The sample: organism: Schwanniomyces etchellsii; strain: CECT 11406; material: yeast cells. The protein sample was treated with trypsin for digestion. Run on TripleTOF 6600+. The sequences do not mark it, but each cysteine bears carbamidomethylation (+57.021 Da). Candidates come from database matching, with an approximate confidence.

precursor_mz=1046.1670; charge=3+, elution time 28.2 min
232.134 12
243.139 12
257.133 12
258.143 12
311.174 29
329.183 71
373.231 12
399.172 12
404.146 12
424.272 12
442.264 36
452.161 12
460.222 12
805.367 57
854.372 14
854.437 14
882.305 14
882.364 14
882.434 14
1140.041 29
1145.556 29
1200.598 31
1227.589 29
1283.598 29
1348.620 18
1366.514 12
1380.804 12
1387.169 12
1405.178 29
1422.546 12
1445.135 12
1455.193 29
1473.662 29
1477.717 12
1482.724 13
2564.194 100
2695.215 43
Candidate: LNTLMGQTEQELAAYGDTPANLNDSKEGR
How sure: 60%
Observed mass: 3135.479 Da
Identified fragments:
805.37 → y7
1200.60 → y11
2564.19 → y24
2695.22 → y25
1455.19 → y27²⁺
329.18 → b3
442.26 → b4
311.17 → b3-H2O
1227.59 → b11-H2O
1482.72 → b14-H2O
258.14 → int. KE
460.22 → int. NTLM